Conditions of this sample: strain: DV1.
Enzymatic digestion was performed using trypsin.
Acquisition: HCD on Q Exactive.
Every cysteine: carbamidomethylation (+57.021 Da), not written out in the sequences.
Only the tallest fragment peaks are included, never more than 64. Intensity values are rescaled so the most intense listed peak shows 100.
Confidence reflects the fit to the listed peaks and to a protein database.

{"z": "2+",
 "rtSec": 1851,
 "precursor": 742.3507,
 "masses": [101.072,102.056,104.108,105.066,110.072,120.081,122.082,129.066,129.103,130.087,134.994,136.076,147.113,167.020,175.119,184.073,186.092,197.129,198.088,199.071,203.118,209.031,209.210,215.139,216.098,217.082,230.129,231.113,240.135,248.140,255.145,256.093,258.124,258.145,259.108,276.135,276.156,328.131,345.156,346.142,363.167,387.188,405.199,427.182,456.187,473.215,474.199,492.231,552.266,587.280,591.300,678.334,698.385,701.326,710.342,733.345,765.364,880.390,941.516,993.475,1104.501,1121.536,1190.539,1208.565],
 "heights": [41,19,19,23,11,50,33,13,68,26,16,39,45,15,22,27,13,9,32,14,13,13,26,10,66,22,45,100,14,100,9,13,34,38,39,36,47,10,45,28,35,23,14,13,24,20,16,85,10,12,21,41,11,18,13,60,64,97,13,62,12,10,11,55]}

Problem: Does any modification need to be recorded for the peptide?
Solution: No reportable modification.

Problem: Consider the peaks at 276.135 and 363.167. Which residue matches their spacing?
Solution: Observed difference: 87.032. Matching residue: serine (S). Residue mass: 87.032.

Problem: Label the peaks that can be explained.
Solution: {"y_1": 147.113, "y_2": 276.156, "y_3": 405.199, "y_4": 492.231, "y_5": 591.300, "y_6": 678.334, "y_7": 765.364, "y_8": 880.390, "y_9": 993.475, "y_10": 1121.536, "b_2": 276.135, "b_3": 363.167, "y_1-H2O": 129.103, "y_1-NH3": 130.087, "y_2-H2O": 258.145, "y_3-H2O": 387.188, "y_10-NH3": 1104.501, "y_10-H2O++": 552.266, "b_2-H2O": 258.124, "b_2-NH3": 259.108, "b_3-H2O": 345.156, "b_3-NH3": 346.142, "b_4-H2O": 473.215, "b_4-NH3": 474.199, "b_5-NH3": 587.280, "b_6-H2O": 701.326, "b_11-H2O": 1190.539, "a_1": 101.072, "a_2": 248.140, "p-H2O++": 733.345, "int. SQ-H2O": 198.088, "int. SE-H2O": 199.071, "int. SQ": 216.098, "int. SE": 217.082, "immonium E": 102.056, "immonium F": 120.081}

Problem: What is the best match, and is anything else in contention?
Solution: QFSQLDSSVSEEK (prob. 99%)

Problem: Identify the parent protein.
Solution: EF-hand domain-containing protein (BOX15_Mlig031539g2, A0A267GKA7), residues 98 to 110.

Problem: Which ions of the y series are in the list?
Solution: y1, y2, y3, y4, y5, y6, y7, y8, y9 and y10.

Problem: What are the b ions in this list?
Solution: b2 and b3.